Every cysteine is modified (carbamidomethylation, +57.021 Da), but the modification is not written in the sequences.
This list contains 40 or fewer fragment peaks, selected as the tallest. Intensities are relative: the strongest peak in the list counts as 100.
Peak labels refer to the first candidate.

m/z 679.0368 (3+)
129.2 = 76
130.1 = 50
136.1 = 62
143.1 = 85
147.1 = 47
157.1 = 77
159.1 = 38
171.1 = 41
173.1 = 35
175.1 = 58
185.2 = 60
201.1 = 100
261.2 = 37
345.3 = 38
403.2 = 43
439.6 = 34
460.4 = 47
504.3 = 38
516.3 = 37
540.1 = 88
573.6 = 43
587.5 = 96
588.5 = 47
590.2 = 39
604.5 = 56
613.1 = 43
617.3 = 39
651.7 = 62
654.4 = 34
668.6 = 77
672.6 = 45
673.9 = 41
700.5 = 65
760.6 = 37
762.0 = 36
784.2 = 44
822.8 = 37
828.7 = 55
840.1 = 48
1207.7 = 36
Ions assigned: a2 = 201.1; y6 = 587.5; b9++ = 540.1; b11++ = 668.6; y1-H2O = 129.2; y7 = 700.5; b10++ = 604.5; y8 = 828.7; y15++ = 840.1; y6 13C = 588.5; y1 = 147.1; y4 = 403.2; b8++ = 504.3; y3 = 261.2; y5 = 516.3; b13++ = 760.6; b10 = 1207.7
Candidates, best first: {"DLQHRLDEAEQLALK[Methyl]GGK": "uncertain, 45%", "DLQHRLDEAEQIALK[Methyl]GGK": "uncertain, 45%"}
Measured neutral mass: 2034.089 Da

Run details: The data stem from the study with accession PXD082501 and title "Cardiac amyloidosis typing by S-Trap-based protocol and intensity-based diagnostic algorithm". Sample from Homo sapiens. Digestion enzyme: trypsin. MS instrument: Orbitrap Fusion | fragmentation: HCD. The fragment scans are low resolution (about ±0.5 m/z).